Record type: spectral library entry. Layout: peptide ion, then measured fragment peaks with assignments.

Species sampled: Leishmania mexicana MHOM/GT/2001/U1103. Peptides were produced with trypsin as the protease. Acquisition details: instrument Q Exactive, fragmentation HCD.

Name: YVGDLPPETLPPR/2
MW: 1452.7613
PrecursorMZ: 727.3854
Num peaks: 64
183.113 3
183.149 3 internal-LP-CO
187.145 3 internal-TL-CO
191.085 3
199.108 5 internal-PE-CO
201.123 6
207.113 3
211.144 5 internal-LP
215.138 6 internal-TL
216.098 8
219.080 3
219.148 2
227.103 6 internal-PE
228.134 19
234.127 5
235.107 5
235.144 50 a2+
240.135 5
244.092 3
244.113 3
249.160 3
263.138 19 b2+
265.086 9
272.125 11 internal-VGD
286.140 8 internal-GDL
289.133 8
298.138 3
303.208 6
306.160 7
309.193 2
320.160 6 b3+
324.157 3 internal-PPE
346.155 3
352.199 14 y3-NH3+
369.224 25 y3+
385.207 3 internal-VGDL
390.166 3
425.203 3 internal-PPET
435.187 10 b4+
449.201 3
453.756 16 y8++
482.310 5 y4+
510.292 5 y9++
520.276 8
538.288 6 internal-PPETL
580.266 3
583.356 13 y5+
617.338 3
712.392 3 y6+
746.381 8
809.454 25 y7+
861.399 10
881.373 3
889.482 7 y8-NH3+
906.504 100 y8+
960.476 7
983.376 6
984.544 2
1019.584 26 y9+
1118.546 2
1119.547 13
1191.635 30 y11+
1266.616 3
1267.613 6
Match probability: 0.99

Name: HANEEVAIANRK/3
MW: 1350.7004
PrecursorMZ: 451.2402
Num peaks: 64
181.108 12 a2+
185.129 5 internal-AI
185.165 29
197.130 11
209.104 33 b2+
226.118 12
231.098 5
243.144 6
245.077 5
246.156 16
251.150 6
305.135 20 b3-H2O+
312.177 15
323.148 22 b3+
325.159 5
336.711 5 y6++
342.188 7 internal-ANR
343.209 5
357.191 7
360.199 41
360.236 8
374.251 24
375.198 13
417.256 14 y3+
425.262 15
436.754 13
444.258 7
456.239 5
471.270 12 y4-NH3+
472.255 7
473.278 29
486.264 6
488.294 100 y4+
490.224 16
503.293 25
536.292 7
544.320 37
553.234 12 a5+
553.320 29
563.217 12 b5-H2O+
564.204 13 b5-NH3+
573.297 30
581.232 84 b5+
584.350 11 y5-NH3+
601.291 54
601.378 55 y5+
603.302 22 b11++
618.321 27
643.386 5
652.306 7 a6+
655.391 12 y6-NH3+
658.369 13
668.349 26
672.414 71 y6+
680.301 37 b6+
723.340 5 a7+
731.405 31
749.350 5
751.335 25 b7+
771.487 11 y7+
783.375 52
847.365 7
911.469 13
1026.497 5
Match probability: 0.99